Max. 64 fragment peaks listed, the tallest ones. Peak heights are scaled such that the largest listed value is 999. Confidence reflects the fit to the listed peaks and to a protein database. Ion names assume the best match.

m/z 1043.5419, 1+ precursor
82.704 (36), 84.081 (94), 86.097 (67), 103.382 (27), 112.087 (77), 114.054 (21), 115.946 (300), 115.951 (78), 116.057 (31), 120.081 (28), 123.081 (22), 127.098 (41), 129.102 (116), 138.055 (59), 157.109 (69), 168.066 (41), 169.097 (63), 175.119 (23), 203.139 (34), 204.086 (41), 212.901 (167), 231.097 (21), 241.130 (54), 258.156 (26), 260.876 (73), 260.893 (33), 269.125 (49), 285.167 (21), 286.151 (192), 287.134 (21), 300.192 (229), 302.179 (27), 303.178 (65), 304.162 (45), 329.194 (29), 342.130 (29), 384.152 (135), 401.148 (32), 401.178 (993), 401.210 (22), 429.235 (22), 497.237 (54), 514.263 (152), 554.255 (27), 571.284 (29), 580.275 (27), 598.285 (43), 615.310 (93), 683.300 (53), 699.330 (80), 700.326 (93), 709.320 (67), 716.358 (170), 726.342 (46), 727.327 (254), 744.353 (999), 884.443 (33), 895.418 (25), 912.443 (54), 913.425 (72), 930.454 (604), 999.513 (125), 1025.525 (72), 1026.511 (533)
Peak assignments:
- 203.139: y2 +AI
- 300.192: y3 +P
- 429.235: y4 +E
- 286.151: b2 +RE
- 401.178: b3 +D
- 514.263: b4 +I
- 615.310: b5 +T
- 744.353: b6 +E
- 912.443: b8 +PA
- 497.237: b4-NH3
- 598.285: b5-NH3
- 726.342: b6-H2O
- 727.327: b6-NH3
- 895.418: b8-NH3
- 258.156: a2
- 716.358: a6
- 884.443: a8
- 1025.525: prec-H2O
- 1026.511: prec-NH3
- 169.097: internal PA
- 231.097: internal TE
- 86.097: immonium L/I
- 112.087: immonium R-NH3
Possible sequences: {"REDITEPAI": "99%"}
Modifications: none
Formula: C44H74N12O17
Theoretical neutral mass: 1042.5295 Da
Mass error: +4.9 ppm
Intensity explained: 59%
Bonds covered: 7 of 8
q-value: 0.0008
Protein: Catenin beta-1 (CTNNB1, P35222)
Protein's organism: Homo sapiens

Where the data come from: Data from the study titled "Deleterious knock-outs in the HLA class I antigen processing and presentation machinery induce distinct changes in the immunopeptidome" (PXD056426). The sample originates from Homo sapiens. Prep note: protease digestion skipped. Spectra were acquired by HCD fragmentation; the instrument was Q Exactive HF.